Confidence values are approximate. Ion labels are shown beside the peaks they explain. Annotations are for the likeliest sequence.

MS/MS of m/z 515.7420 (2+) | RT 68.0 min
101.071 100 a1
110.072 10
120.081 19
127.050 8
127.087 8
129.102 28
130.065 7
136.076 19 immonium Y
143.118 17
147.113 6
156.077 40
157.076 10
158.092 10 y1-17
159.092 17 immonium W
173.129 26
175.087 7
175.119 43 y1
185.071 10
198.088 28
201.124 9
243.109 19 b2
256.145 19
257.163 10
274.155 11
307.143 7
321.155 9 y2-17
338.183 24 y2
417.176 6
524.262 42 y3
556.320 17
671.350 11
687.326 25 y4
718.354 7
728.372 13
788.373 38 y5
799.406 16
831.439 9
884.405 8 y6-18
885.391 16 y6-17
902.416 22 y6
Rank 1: [Carbamidomethyl]-ANTYWYR
How sure: 0.85
Next best: none close
Protein match: Alpha-2-macroglobulin-like protein 1 (A2ML1, A8K2U0)
Order taken from the database: none

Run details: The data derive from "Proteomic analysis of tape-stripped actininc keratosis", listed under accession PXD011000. Taxon: Homo sapiens. Peptides were produced with trypsin as the protease. Run on Q Exactive, fragmented with HCD.